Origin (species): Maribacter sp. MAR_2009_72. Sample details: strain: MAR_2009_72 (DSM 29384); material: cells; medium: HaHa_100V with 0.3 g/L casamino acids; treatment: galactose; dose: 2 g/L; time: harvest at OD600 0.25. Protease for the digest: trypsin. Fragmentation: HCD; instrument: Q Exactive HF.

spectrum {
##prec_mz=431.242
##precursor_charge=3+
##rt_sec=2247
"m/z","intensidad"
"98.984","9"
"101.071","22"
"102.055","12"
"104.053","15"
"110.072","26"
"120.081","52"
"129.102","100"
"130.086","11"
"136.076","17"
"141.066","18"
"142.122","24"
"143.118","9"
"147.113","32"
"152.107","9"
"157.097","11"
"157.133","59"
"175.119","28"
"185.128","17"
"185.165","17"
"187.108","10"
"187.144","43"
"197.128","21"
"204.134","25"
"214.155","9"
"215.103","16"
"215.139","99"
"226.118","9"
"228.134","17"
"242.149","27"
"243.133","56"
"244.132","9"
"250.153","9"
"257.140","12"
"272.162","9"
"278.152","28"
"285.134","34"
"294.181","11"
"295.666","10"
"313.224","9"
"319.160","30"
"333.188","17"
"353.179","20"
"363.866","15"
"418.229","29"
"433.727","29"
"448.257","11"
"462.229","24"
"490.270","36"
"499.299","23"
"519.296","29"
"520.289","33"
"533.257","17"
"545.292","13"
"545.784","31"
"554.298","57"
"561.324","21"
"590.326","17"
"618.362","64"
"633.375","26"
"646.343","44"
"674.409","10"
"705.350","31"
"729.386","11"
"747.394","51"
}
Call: AIQLFTEASRR
Confidence: 0.90
PTMs: none | Formula: C56H94N18O17 | Matched intensity: 22% | Bonds covered: 4 of 10 | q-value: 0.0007 | Stretches of unproven order: A1-I2, F5-R10
Ion assignments:
- Imm-Q, 101.071
- Imm-E, 102.055
- Imm-F, 120.081
- a2, 157.133
- y1, 175.119
- b2, 185.128
- y7^2, 433.727
- y8^2, 490.270
- y9-H2O^2, 545.292
- y9-NH3^2, 545.784
- y9^2, 554.298